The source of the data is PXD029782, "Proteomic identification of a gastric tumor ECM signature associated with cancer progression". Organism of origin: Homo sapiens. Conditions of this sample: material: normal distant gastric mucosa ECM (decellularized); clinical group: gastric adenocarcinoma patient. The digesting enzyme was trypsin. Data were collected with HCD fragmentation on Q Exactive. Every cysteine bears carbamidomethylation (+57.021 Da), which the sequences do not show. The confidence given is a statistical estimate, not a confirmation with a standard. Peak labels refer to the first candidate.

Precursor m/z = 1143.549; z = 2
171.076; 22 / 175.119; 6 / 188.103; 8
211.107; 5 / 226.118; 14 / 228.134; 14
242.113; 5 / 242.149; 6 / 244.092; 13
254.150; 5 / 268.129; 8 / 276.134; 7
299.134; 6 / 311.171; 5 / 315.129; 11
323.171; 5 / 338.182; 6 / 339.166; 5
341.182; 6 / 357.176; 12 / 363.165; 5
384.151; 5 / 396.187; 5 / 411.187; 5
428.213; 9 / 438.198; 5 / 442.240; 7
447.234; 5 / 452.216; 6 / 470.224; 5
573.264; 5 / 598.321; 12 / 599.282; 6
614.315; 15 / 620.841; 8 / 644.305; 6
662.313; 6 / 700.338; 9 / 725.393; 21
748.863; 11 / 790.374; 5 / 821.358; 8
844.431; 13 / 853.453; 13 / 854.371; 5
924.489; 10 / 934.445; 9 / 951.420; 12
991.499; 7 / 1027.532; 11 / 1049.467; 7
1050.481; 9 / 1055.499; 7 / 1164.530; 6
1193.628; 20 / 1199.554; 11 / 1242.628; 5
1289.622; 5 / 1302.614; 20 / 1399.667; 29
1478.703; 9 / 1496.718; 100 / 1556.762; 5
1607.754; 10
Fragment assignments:
mz,ion
1496.718,y13
1399.667,y12
1302.614,y11
226.118,int. QP
228.134,b2
244.092,int. NE
357.176,b3
748.863,y13^2
315.129,int. NEA
1607.754,b15-H2O
934.445,y7
1478.703,y13-H2O
700.338,y12^2
428.213,b4
821.358,y6
1049.467,y8
276.134,int. FQ
644.305,b6-H2O
662.313,b6
790.374,b7
339.166,b3-H2O
411.187,b4-NH3
363.165,int. SFQ
323.171,int. QPP
254.150,int. PGV
211.107,b2-NH3
447.234,y3
Interpretation: LNEASFQPPPGVN[Deamidated]ICDVNWK (near certain)
Modifications: deamidation on N13
Calculated mass: 2285.0787 Da
Bonds covered: 11 of 19
From protein: Synaptophysin-like protein 1 (SYPL1, Q16563)
Position in protein: 84-103
Taxon: Homo sapiens